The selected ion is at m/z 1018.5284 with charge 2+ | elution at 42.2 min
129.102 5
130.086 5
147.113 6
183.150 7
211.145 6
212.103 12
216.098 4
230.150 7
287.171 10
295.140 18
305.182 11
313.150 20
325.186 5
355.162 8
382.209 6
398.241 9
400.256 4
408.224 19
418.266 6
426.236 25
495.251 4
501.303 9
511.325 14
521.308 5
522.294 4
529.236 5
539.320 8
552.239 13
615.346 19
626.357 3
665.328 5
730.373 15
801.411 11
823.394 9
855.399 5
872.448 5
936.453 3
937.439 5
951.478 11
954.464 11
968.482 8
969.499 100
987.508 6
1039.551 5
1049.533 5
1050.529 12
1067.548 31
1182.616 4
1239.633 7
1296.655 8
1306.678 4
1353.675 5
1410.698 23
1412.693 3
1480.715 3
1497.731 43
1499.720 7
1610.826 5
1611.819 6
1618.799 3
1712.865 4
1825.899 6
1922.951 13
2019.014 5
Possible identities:
- LPNTLSGGGGNVPAADNT[-18.0106]LGTK (likely)
- LPNTLSGGGGNVPAADNTLGT[-18.0106]K (long shot)
What each peak is for the first candidate:
129.10: y1-H2O
130.09: y1-NH3
147.11: y1
183.15: a2
211.15: b2
212.10: PN internal
216.10: NT internal
230.15: y2-H2O
287.17: y3-H2O
295.14: PNT-H2O internal
305.18: y3
313.15: PNT internal
325.19: b3
355.16: PAAD internal
382.21: NVPA internal
398.24: a4
400.26: y4-H2O
408.22: b4-H2O
418.27: y4
426.24: b4
501.30: y5
511.33: a5
521.31: b5-H2O
522.29: b5-NH3
539.32: b5
552.24: PAADNT[-18.0106] internal
615.35: y6
626.36: b6
730.37: y7
801.41: y8
872.45: y9
968.48: b11
969.50: y10
1039.55: a12
1049.53: b12-H2O
1050.53: b12-NH3
1067.55: b12
1182.62: y12
1239.63: y13
1296.66: y14
1306.68: b15
1353.68: y15
1410.70: y16
1480.72: y17-NH3
1497.73: y17
1610.83: y18
1611.82: y18 iso1
1825.90: y20
1922.95: y21

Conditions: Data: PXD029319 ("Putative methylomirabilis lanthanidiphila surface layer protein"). Source species: Candidatus Methylomirabilis lanthanidiphila. The study asks what gives Methylomirabilis lanthanidiphila its polygonal cell shape and identifies its surface layer (S-layer) protein. S-layer patches were enriched from an anaerobic methane-oxidizing bioreactor enrichment culture by SDS boiling and ultracentrifugation, then digested in solution and analysed by shotgun proteomics, including a check for glycosylation. Sample details: material: enriched S-layer patches from bioreactor enrichment culture; medium: nitrite mineral medium with methane; extract: S-layer enrichment (SDS boiling, ultracentrifugation). Enzymatic digestion was performed using trypsin. Which instrument? Q Exactive.